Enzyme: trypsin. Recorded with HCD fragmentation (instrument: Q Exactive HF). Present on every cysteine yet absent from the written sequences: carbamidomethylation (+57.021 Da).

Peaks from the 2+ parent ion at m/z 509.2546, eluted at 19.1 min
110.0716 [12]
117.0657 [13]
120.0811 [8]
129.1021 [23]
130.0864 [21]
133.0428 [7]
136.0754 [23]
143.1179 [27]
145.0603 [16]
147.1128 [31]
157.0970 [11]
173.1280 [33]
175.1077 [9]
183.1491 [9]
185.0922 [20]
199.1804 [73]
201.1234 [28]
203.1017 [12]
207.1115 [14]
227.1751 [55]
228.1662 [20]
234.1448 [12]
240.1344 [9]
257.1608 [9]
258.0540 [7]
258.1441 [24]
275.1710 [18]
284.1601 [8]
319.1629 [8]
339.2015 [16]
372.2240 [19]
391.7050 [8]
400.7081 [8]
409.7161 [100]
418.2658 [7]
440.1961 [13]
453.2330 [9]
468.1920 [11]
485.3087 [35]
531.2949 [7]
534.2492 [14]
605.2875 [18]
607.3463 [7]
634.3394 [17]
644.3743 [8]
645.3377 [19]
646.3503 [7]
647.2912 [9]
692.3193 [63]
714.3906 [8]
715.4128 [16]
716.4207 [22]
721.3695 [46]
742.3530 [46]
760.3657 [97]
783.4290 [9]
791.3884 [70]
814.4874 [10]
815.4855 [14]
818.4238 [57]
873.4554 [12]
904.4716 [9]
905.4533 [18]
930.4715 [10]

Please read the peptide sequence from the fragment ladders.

Precursor m/z 509.2546 at 2+ works out to 1016.495 Da neutral mass.

y-ion ladder, read starting at the C-terminus, from H2O plus a proton (19.018):
y1 147.1128: +128.0950 = K
y2 275.1710: +128.0582 = Q
y4 485.3087: +210.1377 = maybe L/I + P; order not shown
y5 645.3377: +160.0290 = C(+57.02)
y6 760.3657: +115.0280 = perhaps D
y7 873.4554: +113.0897 = L/I
y8 930.4715: +57.0161 = G
From the end of the y ladder to the whole peptide (MH+): 87.03 = S

b-ion ladder, read starting at the N-terminus, from a single proton (1.007):
b2 145.0603: +144.0530 = maybe G + S; order not shown
b3 258.1441: +113.0838 = L/I

These singly charged ions give only part of the sequence: SGL<115.0280>C<210.1377>QK. Each L may be isoleucine.

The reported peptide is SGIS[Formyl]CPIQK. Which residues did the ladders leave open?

Gap 115.0280 -> S[Formyl] (115.027)
Gap 210.1377 -> PI (210.137)
Total: 1016.496 Da calculated, 1016.495 Da from the precursor.

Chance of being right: 90%
What each peak is: 117.0657 [a2], 129.1021 [y1-18], 130.0864 [y1-17], 133.0428 [imm C(cam)], 145.0603 [b2], 147.1128 [y1], 240.1344 [b3-18], 257.1608 [y2-18], 258.1441 [b3], 275.1710 [y2], 339.2015 [internal PIQ], 485.3087 [y4], 645.3377 [y5], 742.3530 [y6-18], 760.3657 [y6], 873.4554 [y7], 930.4715 [y8]